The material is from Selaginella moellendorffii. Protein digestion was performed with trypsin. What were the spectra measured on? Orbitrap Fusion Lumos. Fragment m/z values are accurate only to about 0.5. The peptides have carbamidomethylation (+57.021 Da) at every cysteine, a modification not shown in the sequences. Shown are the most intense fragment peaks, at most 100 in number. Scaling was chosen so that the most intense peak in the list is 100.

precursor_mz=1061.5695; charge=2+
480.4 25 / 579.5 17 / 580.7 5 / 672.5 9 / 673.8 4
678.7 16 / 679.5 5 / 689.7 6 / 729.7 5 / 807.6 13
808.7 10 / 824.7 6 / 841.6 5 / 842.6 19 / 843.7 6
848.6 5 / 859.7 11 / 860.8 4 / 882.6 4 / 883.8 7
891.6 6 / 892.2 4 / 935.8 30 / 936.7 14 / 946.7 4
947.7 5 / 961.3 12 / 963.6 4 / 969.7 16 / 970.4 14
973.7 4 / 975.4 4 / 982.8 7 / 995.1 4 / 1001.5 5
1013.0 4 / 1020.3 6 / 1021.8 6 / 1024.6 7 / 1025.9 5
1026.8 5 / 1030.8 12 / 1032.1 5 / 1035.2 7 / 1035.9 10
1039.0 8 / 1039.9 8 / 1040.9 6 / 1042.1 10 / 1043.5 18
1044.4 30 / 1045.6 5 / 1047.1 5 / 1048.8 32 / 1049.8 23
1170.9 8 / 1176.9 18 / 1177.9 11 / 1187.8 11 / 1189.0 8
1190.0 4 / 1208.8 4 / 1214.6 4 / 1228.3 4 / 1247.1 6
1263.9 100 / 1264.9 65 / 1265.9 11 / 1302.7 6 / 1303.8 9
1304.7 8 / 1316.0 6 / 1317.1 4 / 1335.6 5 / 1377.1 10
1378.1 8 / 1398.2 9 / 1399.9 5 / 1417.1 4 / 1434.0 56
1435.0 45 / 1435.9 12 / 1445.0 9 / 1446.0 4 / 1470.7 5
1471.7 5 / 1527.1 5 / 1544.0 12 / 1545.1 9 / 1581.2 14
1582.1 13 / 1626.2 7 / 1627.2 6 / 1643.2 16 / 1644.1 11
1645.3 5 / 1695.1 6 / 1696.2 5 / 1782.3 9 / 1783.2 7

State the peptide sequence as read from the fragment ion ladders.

The 2+ precursor ion, m/z 1061.5695, has neutral mass 2121.124 Da.

In the y series, reading runs from the C-terminus and begins at water plus a proton (19.018):
y ion 480.4: +461.4 = an unresolved gap
y ion 579.5: +99.1 = V
y ion 678.7: +99.2 = V
y ion 807.6: +128.9 = E
y ion 935.8: +128.2 = K/Q
y ion 1048.8: +113.0 = L/I
y ion 1176.9: +128.1 = K/Q
y ion 1263.9: +87.0 = S
y ion 1377.1: +113.2 = L/I
y ion 1434.0: +56.9 = G
y ion 1581.2: +147.2 = F
y ion 1695.1: +113.9 = N
y ion 1782.3: +87.2 = S
Intact peptide (MH+) less the final y ion: 339.8 = an unresolved gap

From the N-terminus, the b series, with one proton (1.007) as its origin:
b ion 859.7: +858.7 = an unresolved gap
b ion 946.7: +87.0 = S
b ion 1187.8: +241.1 = a mass that would fit K/Q + L/I
b ion 1316.0: +128.2 = K/Q
b ion 1445.0: +129.0 = E
b ion 1544.0: +99.0 = V
b ion 1643.2: +99.2 = V
How far from the last b ion to MH+ minus water? 460.9 = an unresolved gap

That gives [339.8 Da]SNFGLS(K/Q)L(K/Q)EVV[461.4 Da]; these steps do not settle the rest. L stands for leucine or isoleucine, which have the same mass.

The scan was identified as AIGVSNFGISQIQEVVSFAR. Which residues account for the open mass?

- AIGV: calculated 340.211, observed 339.8
- SFAR: calculated 461.239, observed 461.4
Its calculated mass is 2121.122 Da, and the precursor gives 2121.124.

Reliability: 0.99
Peak annotations:
- 480.4: y4
- 579.5: y5
- 678.7: y6
- 807.6: y7
- 935.8: y8
- 1048.8: y9
- 1176.9: y10
- 1263.9: y11
- 1377.1: y12
- 1434.0: y13
- 1581.2: y14
- 1695.1: y15
- 1782.3: y16
- 969.7: y18++
- 859.7: b9
- 946.7: b10
- 1187.8: b12
- 1316.0: b13
- 1445.0: b14
- 1544.0: b15
- 1643.2: b16
- 1030.8: y9-H2O
- 672.5: b7-NH3
- 729.7: b8-NH3
- 841.6: b9-H2O
- 842.6: b9-NH3
- 1170.9: b12-NH3
- 1527.1: b15-NH3
- 580.7: y5 M+1
- 679.5: y6 M+1
- 843.7: b9-NH3 M+1
- 860.8: b9 M+1
- 936.7: y8 M+1
- 1049.8: y9 M+1
- 1177.9: y10 M+1
- 1189.0: b12 M+1
- 1264.9: y11 M+1
- 1317.1: b13 M+1
- 1378.1: y12 M+1
- 1435.0: y13 M+1
- 1446.0: b14 M+1
- 1545.1: b15 M+1
- 1582.1: y14 M+1
- 1644.1: b16 M+1
- 1696.2: y15 M+1
- 1783.2: y16 M+1